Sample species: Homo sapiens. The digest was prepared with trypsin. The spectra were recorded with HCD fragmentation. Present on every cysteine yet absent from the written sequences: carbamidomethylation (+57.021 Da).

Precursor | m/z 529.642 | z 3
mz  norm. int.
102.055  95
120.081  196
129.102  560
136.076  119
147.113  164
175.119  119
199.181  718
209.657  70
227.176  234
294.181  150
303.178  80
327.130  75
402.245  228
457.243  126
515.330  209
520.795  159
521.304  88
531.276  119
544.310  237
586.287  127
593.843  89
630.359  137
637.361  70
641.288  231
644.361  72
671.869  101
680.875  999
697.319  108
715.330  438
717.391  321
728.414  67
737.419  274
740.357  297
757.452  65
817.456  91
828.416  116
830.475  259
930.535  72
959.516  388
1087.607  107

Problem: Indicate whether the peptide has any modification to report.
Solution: No modification to report.

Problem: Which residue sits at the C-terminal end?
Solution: R (arginine).

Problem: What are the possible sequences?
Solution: LLSSVKEISDIVQR
Estimated confidence: 99%

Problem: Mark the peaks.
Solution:
102.055 immonium E
175.119 y1
199.181 a2
227.176 b2
303.178 y2
402.245 y3
515.330 y4
544.310 y9++
593.843 y10++
630.359 y5
637.361 y11++
671.869 y12-H2O++
680.875 y12++
717.391 y6
728.414 y13-H2O++
737.419 y13++
757.452 b7
830.475 y7
959.516 y8
1087.607 y9

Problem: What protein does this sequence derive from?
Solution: Tyrosine-protein kinase ABL1 (ABL1, P00519), residues 1117 to 1130.

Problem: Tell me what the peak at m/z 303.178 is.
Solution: m/z: 303.178 | Ion: y2 | Description: the last 2 residues (QR), charge 1+

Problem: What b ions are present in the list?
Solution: b2 and b7.

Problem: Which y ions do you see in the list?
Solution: y1, y2, y3, y4, y5, y6, y7, y8, y9, y10, y11, y12 and y13.